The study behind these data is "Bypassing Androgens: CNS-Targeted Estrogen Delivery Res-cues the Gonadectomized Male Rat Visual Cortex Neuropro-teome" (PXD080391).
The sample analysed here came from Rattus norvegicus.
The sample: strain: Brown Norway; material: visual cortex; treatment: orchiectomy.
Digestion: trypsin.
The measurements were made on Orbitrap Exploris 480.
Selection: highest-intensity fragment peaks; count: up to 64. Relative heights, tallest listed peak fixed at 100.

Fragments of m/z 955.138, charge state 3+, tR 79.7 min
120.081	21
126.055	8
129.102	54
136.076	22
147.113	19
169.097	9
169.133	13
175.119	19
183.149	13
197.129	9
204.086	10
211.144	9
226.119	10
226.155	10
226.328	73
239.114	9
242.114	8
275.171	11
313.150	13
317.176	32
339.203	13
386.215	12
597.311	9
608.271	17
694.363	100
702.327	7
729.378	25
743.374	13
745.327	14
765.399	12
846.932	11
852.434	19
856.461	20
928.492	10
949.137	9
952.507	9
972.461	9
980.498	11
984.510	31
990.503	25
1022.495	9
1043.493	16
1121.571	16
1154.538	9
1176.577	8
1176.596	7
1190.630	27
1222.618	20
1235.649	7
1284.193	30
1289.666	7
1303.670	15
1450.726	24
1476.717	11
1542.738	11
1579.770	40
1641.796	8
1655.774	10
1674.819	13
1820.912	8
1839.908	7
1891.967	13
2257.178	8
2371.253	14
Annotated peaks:
147.113,y1
275.171,y3
608.271,y6
745.327,y7
972.461,y9
1043.493,y10
1542.738,y14
1641.796,y15
743.374,b6
856.461,b7
984.510,b8
1121.571,b9
1222.618,b10
1450.726,b12
1579.770,b13
846.932,b14 2+
1820.912,b15
1891.967,b16
129.102,y1-H2O
1154.538,y11-NH3
1303.670,b11-H2O
949.137,precursor-H2O 3+
Best candidate: TRELENLQHTVEELQAQVHSMDGAK (confident, 99%)
Modified residues: none; Intensity explained: 36%; Backbone bonds with an ion: 15 of 24; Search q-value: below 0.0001; Protein: GRIP1-associated protein 1 (Gripap1, Q9JHZ4); Residues: 494-518; Organism: Rattus norvegicus; Observed mass: 2862.392 Da; Order not fixed by the main ion series: T1-N6, Q17-V18, S20-D22, G23-A24